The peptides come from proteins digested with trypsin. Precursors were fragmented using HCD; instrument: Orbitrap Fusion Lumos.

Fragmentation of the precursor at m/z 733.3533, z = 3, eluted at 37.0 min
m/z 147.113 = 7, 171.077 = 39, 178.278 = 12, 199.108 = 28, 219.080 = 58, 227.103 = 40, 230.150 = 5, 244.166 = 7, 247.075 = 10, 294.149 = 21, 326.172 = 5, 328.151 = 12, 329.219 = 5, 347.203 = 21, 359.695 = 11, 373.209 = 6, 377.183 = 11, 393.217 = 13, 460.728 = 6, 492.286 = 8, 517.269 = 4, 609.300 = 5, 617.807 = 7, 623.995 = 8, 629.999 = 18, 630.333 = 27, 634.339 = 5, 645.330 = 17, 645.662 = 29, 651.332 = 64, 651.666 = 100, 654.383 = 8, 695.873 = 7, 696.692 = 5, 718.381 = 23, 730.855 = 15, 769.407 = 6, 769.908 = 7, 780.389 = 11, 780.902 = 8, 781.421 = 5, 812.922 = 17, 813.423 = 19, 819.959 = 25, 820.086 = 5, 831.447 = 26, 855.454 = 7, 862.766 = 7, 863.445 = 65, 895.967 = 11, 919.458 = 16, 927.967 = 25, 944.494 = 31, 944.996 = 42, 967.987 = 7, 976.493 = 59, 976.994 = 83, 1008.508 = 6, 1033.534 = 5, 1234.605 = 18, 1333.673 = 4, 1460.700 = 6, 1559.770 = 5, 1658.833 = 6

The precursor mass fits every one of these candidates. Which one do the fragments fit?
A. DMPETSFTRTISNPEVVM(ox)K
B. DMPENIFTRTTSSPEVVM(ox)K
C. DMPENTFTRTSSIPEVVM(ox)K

A, sequence DMPETSFTRTISNPEVVM(ox)K.

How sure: 0.99
Identified fragments:
ion	m/z
y17+++ isotope	651.666
y17++ isotope	976.994
y15++	863.445
y17+++	651.332
y17++	976.493
a2	219.080
y17-CH4SO++ isotope	944.996
y17-CH4SO++	944.494
y15-CH4SO++	831.447
y16++	927.967
y6	718.381
y2	294.149
y14++ isotope	813.423
y14++	812.922
y8	919.458
y3	393.217
internal PET	328.151
y16-CH4SO++	895.967
y6++	359.695
b2	247.075
y6-CH4SO	654.383
y4	492.286
y13++ isotope	769.908
y17-NH3++	967.987
y1	147.113
y8-CH4SO	855.454
y12++	695.873
y13++	769.407
y2-CH4SO	230.150
y3-CH4SO	329.219
internal PEV	326.172